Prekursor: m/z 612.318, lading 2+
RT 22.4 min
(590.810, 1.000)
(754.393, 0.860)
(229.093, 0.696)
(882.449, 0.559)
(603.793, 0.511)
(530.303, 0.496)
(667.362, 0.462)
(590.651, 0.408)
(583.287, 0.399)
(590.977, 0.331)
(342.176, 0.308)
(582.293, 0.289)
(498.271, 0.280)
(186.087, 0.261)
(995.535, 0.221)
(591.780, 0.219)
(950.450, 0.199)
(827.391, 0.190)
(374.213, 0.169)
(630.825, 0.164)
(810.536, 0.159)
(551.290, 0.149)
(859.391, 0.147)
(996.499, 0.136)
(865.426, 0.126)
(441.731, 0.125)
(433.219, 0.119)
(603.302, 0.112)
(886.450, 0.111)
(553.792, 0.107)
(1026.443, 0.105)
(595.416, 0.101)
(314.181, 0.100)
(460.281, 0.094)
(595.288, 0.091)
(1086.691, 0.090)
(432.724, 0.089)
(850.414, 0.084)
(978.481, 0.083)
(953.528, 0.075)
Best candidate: [Carbamyl]-GQLQSHGVQAR
Confidence: confident, 99%
Modified residues: carbamylation on the N-terminus; Theoretical neutral mass: 1222.6167 Da; Share of listed intensity explained: 49%; Species: Homo sapiens
Peak labels: b2 = 229.093, a3 = 314.181, b3 = 342.176, y3 = 374.213, y8-H2O 2+ = 432.724, y8-NH3 2+ = 433.219, y8 2+ = 441.731, y9 2+ = 498.271, y5 = 530.303, y10-NH3 2+ = 553.792, p-H2O 2+ = 603.302, y6 = 667.362, y7 = 754.393, b8 = 850.414, y8-NH3 = 865.426, y8 = 882.449, b9 = 978.481, y9 = 995.535

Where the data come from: The sample was taken from Homo sapiens. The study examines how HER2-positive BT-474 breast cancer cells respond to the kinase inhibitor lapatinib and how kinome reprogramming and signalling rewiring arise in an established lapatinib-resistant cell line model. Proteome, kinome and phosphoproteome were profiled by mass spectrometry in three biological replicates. The protease used was trypsin. Which fragmentation method? HCD.